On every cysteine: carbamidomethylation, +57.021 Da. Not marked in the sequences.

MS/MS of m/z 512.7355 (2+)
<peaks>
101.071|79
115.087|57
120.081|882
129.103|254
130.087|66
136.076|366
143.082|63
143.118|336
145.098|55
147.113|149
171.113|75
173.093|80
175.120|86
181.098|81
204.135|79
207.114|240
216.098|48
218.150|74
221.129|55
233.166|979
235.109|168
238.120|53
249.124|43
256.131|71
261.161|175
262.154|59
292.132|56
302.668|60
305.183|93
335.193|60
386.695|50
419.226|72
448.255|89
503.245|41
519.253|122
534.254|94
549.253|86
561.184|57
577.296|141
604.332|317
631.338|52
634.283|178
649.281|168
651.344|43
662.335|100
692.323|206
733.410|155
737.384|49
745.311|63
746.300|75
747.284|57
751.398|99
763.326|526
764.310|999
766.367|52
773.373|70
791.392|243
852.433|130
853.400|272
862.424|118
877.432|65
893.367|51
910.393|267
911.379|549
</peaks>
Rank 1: LFDDDNTGK, probability 99%
PTMs: none
Explained intensity: 45%
Fragment matches:
  764.310 y7+
  233.166 a2+
  120.081 imm. F
  911.379 y8+
  129.103 y1-H2O+
  261.161 b2+
  649.281 y6+
  147.113 y1+
  534.254 y5+
  305.183 y3+
  204.135 y2+
  746.300 y7-H2O+
  419.226 y4+
  130.087 y1-NH3+
  747.284 y7-NH3+
  893.367 y8-H2O+
  216.098 internal-NT

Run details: Conditions of this sample: organism: Diploria labyrinthiformis; material: coral nubbin (tissue with skeleton). Protein cleavage by trypsin. Instrument for these spectra: Orbitrap Fusion Lumos.